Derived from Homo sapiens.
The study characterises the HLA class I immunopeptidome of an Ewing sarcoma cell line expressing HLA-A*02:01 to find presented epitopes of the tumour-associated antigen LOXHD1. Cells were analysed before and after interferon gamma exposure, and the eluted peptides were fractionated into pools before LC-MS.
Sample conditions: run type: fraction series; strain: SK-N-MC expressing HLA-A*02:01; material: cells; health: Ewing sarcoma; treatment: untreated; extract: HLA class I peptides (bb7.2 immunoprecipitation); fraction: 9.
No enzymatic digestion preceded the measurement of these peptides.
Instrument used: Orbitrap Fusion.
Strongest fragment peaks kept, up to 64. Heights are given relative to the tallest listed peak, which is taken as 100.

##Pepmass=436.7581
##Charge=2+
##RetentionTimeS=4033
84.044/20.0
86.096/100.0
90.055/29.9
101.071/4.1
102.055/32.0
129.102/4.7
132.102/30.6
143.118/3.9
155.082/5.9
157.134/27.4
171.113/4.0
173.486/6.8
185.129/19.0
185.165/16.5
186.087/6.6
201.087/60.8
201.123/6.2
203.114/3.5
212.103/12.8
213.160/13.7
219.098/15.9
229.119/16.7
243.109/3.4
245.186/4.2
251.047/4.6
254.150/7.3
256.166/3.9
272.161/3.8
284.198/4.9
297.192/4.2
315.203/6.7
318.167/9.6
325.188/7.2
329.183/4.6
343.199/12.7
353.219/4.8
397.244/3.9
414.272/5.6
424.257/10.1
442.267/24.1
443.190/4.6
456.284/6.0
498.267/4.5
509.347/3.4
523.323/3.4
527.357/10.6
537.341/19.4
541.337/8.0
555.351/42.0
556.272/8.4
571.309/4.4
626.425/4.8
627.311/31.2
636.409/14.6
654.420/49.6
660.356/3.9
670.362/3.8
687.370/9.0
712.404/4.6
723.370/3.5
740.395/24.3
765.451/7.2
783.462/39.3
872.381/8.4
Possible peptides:
#1 AVLTGLVEA, more likely than not, 70%
#2 VLGTAIVEA, less likely, 15%
Different peptides fit this precursor.
Annotated peaks for the first candidate: {"84.04": "imm E-H2O", "86.10": "imm L/I", "90.06": "y1", "102.06": "imm E", "143.12": "a2", "171.11": "b2", "185.17": "int(VL-CO)", "201.09": "y2-H2O", "201.12": "int(VE-CO)", "213.16": "int(VL)", "219.10": "y2", "229.12": "int(VE)", "254.15": "int(LTG-H2O)", "272.16": "int(LTG)", "284.20": "b3", "318.17": "y3", "414.27": "a5", "424.26": "b5-H2O", "442.27": "b5", "527.36": "a6", "537.34": "b6-H2O", "555.35": "b6", "571.31": "y6-H2O", "626.43": "a7", "636.41": "b7-H2O", "654.42": "b7", "765.45": "b8-H2O", "783.46": "b8"}